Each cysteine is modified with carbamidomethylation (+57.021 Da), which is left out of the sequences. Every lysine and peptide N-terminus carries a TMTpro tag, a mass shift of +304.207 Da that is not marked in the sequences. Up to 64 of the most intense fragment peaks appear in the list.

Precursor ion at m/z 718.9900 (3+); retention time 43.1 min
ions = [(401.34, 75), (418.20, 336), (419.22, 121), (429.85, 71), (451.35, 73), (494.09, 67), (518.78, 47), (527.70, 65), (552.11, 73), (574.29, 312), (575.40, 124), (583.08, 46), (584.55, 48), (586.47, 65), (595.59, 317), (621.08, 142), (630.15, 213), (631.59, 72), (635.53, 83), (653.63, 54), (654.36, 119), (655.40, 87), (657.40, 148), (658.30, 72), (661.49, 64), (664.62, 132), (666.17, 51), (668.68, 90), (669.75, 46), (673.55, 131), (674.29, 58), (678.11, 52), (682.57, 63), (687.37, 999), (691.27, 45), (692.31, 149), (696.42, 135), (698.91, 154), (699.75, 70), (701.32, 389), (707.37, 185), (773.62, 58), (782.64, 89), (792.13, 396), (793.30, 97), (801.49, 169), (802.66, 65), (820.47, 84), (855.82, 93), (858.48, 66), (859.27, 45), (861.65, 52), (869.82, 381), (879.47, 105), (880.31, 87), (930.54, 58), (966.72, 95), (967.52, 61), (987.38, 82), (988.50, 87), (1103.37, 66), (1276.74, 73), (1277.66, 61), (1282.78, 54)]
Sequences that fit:
1) YDAFGEDSSSAM[Oxidation]GVENR (0.99)
PTMs: oxidation on M12
Chemical formula: C83[13C]7H136N22[15N]2O35S
Calculated monoisotopic mass: 2153.9496 Da
Precursor error: -0.7 ppm
Intensity explained: 33%
Backbone bonds with an ion: 9 of 16
Source protein: Nucleolar protein 58 (NOP58, Q9Y2X3)
Protein positions: 372-388
Precursor neutral mass: 2153.948 Da
Order taken from the database: Y1-A3, D7-S8, A11-M12, G13-V14, E15-R17
Assignments: 418.20 -> y3, 419.22 -> y3+i, 574.29 -> y5, 575.40 -> y5+i, 595.59 -> b8^2, 654.36 -> b3, 673.55 -> b10-18^2, 678.11 -> y13^2, 682.57 -> b10^2, 782.64 -> b12-18^2, 801.49 -> b4, 802.66 -> b4+i, 858.48 -> b5, 869.82 -> b14^2, 879.47 -> y8, 987.38 -> b6, 1276.74 -> b9, 1277.66 -> b9+i

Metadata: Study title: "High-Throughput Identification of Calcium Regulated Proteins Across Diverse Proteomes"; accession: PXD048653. The sample is from Homo sapiens. The sample: strain: HEK293T; material: cell lysate, soluble fraction after heating; treatment: thermal gradient 42-62 °C (PISA); fraction: 3. The peptides result from digestion with trypsin. Spectra from Orbitrap Eclipse, fragmentation method CID. Fragment m/z values are accurate only to about 0.5.